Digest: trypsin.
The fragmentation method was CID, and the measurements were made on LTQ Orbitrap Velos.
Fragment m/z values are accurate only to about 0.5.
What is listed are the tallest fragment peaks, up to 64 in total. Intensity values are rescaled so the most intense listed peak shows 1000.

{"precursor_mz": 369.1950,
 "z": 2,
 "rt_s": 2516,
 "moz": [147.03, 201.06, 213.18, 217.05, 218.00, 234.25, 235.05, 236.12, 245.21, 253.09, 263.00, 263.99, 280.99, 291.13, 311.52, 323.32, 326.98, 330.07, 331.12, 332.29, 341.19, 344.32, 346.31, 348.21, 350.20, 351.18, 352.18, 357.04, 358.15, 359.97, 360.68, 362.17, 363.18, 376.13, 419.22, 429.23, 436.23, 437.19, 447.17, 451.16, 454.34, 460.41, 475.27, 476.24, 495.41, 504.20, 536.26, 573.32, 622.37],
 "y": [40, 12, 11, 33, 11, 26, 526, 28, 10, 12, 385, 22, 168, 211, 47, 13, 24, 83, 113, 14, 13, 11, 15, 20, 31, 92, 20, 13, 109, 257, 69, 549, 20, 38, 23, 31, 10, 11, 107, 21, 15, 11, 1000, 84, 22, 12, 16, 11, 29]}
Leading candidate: N(+0.98)FLAGSK, probability 99%
Formula: C33H52N8O11; Calculated mass: 736.3756 Da; Precursor mass error: -0.1 ppm; Backbone bonds with an ion: 6 of 6; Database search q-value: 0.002
Ion assignments:
y1 +K	147.03
y2 +S	234.25
y3 +G	291.13
y4 +A	362.17
y5 +L	475.27
y6 +F	622.37
b2 +N(+0.98)F	263.00
b3 +L	376.13
b4 +A	447.17
y2-NH3	217.05
b3-H2O	358.15
b4-H2O	429.23
a2	235.05
a4	419.22
p-H2O^2	359.97
y4 M+1	363.18
y5 M+1	476.24